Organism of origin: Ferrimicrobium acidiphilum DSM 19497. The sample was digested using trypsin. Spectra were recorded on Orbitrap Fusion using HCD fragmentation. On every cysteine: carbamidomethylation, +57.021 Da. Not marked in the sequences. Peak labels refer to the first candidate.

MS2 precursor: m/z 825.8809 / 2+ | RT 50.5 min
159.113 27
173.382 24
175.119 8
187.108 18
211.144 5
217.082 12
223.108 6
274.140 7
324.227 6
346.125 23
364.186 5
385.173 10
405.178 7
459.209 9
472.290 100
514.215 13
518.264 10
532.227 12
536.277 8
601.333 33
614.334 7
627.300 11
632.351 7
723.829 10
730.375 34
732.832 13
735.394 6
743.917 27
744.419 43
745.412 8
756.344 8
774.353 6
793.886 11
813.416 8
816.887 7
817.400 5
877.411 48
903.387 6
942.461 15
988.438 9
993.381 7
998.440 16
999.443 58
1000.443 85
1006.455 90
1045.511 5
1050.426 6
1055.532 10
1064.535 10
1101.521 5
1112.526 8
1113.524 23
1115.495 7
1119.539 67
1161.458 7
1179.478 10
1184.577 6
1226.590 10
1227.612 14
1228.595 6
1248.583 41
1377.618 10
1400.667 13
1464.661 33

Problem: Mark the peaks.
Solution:
a2 159.113
y1 175.119
b2 187.108
int. SE 217.082
b3 274.140
int. SEE 346.125
b4-H2O 385.173
int. SEEL 459.209
y4 472.290
b5-H2O 514.215
b5 532.227
y5 601.333
b6-H2O 627.300
y12-H2O++ 723.829
y6 730.375
y12++ 732.832
b7-H2O 756.344
b7 774.353
prec-CH4SO++ 793.886
y7-CH4SO 813.416
y7 877.411
b8-H2O 903.387
y8-CH4SO 942.461
y8-H2O 988.438
y8 1006.455
b9 1050.426
y9-H2O 1101.521
y9 1119.539
b10-H2O 1161.458
b10 1179.478
y10-CH4SO 1184.577
y10 1248.583
y11 1377.618
y12-CH4SO 1400.667
y12 1464.661

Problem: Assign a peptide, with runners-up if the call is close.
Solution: SVSEELEM[Oxidation]EEPSLR, 99%

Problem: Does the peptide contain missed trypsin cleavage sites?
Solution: No, none.

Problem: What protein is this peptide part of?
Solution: 50S ribosomal protein L25 (rplY, A0A0D8FUX0), residues 108 to 121.

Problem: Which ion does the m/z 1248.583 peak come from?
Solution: m/z: 1248.583 | Ion: y10 | Description: the last 10 residues (ELEMEEPSLR), charge 1+

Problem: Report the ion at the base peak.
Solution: Assignment for m/z 472.290: y4, i.e. the last 4 residues (PSLR), charge 1+.